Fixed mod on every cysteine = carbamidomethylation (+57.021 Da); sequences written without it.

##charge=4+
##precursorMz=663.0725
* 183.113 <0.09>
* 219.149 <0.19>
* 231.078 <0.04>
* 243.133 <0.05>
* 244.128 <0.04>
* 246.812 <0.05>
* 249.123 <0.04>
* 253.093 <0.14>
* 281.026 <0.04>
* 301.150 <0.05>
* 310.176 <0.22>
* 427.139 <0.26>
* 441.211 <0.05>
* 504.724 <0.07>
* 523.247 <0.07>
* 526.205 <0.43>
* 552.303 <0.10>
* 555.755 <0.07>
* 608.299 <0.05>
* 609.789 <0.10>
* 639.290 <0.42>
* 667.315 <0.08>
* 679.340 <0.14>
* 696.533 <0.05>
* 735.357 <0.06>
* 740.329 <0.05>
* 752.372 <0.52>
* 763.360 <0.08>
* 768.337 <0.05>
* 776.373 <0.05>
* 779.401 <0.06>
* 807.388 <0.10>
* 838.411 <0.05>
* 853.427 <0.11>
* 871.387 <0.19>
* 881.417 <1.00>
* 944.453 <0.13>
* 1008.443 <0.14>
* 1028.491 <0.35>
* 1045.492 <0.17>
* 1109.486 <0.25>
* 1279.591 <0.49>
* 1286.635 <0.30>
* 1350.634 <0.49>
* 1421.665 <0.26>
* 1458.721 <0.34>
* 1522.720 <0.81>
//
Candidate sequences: {"(carb)-DHMVLLEFVTAAGITHGM(ox)DELYK": "45%"}
Precursor neutral mass: 2648.261 Da
Interpreted peaks: 881.417 -> b7+; 1522.720 -> y14+; 752.372 -> b6+; 1279.591 -> y11+; 1350.634 -> y12+; 526.205 -> b4+; 639.290 -> b5+; 1028.491 -> b8+; 1458.721 -> y14-CH4SO+; 1286.635 -> y12-CH4SO+; 427.139 -> b3+; 1421.665 -> y13+; 1109.486 -> y9+; 310.176 -> y2+; 871.387 -> y7+; 1045.492 -> y9-CH4SO+; 1008.443 -> y8+; 853.427 -> a7+; 807.388 -> y7-CH4SO+; 552.303 -> y4+; 667.315 -> y12-NH3++; 504.724 -> y8++; 441.211 -> b7++; 301.150 -> TAAG internal; 243.133 -> LE internal; 244.128 -> TAA internal

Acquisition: This sample is of Flavobacterium johnsoniae origin. Conditions of this sample: strain: CJ1827 (streptomycin-resistant derivative of ATCC 17061); material: cell lysate; medium: Casitone Yeast Extract (CYE); extract: anti-GFP co-immunoprecipitation after DSSO cross-linking. Digestion protease: trypsin. Measured on Q Exactive Plus. Fragments with a clear isotope pattern were recalculated as singly charged ions.